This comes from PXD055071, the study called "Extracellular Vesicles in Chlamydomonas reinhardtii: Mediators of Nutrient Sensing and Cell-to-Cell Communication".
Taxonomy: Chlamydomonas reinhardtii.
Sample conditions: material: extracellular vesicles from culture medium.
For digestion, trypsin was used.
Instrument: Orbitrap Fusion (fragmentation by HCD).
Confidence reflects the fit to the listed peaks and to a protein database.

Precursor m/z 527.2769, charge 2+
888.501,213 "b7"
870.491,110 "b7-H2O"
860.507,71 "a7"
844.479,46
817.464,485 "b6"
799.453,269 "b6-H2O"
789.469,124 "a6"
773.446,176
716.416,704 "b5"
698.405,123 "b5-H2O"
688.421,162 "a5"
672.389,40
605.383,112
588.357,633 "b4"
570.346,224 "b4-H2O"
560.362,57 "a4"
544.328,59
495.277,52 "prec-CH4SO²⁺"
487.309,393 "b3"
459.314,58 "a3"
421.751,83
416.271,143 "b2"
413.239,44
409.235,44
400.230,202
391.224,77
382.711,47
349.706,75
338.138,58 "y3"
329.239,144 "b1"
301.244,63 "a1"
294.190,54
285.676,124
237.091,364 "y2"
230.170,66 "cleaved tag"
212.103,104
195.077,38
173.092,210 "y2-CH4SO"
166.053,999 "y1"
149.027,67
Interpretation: [+229.1629]-VSATQTAM[+15.9949], confident
Calculated mass: 1052.5375 Da
Mass error: +1.7 ppm
Share of listed intensity explained: 80%
Backbone bonds with an ion: 7 of 7
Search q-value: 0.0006
Neutral mass: 1052.539 Da
Specificity: one end was not made by the enzyme
Stretches of unproven order: none